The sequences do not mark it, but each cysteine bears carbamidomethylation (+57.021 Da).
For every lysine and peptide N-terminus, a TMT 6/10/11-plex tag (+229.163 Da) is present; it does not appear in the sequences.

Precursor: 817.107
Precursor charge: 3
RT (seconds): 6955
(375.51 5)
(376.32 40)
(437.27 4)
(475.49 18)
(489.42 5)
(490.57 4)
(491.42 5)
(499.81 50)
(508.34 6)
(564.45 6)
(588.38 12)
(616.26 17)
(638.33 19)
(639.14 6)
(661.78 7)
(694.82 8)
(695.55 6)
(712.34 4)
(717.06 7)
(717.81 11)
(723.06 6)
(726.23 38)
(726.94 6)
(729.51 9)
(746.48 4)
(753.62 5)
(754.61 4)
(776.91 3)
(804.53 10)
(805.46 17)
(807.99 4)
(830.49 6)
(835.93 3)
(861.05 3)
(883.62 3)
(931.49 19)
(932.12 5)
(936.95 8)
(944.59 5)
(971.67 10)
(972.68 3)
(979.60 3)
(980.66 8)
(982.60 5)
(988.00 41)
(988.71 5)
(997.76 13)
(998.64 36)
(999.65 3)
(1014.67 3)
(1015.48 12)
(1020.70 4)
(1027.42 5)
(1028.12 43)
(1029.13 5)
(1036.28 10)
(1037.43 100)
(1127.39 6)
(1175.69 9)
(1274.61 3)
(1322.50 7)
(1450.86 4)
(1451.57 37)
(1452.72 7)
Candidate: SVAEITNACFEPANQLVK 99%
Calculated monoisotopic mass: 2448.3088 Da
Intensity explained: 67%
Ions assigned: 376.32 y1+, 475.49 y2+, 499.81 y7++, 564.45 y8++, 588.38 y3+ or b9++, 616.26 b4+, 638.33 y9++, 717.81 y10++ or b11-H2O++, 726.23 b11++, 729.51 b5+, 753.62 y11++, 861.05 y13++, 883.62 y6-H2O+, 931.49 b15++, 944.59 b7+, 980.66 y7-H2O+, 988.00 b16++, 997.76 b8-H2O+, 998.64 y7+, 999.65 y7+ M+1, 1015.48 b8+, 1037.43 b17++, 1175.69 b9+, 1274.61 y9+, 1451.57 b11+, 1452.72 b11+ M+1

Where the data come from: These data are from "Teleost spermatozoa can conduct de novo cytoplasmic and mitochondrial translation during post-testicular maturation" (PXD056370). This sample is of Sparus aurata origin. Digestion was done with trypsin. Fragmentation was carried out by CID. Fragment m/z values are accurate only to about 0.5.